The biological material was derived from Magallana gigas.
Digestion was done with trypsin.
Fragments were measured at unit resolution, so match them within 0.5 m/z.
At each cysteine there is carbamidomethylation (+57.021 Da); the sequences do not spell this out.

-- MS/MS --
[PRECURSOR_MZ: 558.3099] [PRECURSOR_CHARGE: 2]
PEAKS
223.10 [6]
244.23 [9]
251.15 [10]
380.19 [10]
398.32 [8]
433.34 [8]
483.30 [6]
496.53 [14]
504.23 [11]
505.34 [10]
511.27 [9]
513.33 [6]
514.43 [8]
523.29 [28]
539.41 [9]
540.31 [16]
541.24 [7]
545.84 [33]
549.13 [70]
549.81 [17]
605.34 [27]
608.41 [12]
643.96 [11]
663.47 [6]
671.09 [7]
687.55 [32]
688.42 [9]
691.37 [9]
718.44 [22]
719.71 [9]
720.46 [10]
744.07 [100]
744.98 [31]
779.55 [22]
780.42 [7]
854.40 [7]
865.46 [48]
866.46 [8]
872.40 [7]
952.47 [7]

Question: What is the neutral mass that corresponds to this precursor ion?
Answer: (m/z − 1.00728) × 2 = 1114.605 Da.

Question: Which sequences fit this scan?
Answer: YSFLTFLPK
Est. probability: 0.99
Other contenders: n/a

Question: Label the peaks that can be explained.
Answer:
223.10  a2+
244.23  y2+
251.15  b2+
380.19  b3-H2O+
398.32  b3+
433.34  y7++
483.30  a4+
504.23  y4+
511.27  b4+
549.13  precursor-H2O++
605.34  y5+
718.44  y6+
854.40  b7-H2O+
865.46  y7+
866.46  y7+ M+1
872.40  b7+
952.47  y8+

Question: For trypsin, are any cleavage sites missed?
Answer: None present.

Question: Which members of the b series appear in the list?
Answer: b2, b3, b4 and b7.

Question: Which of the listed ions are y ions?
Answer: y2, y4, y5, y6, y7 and y8.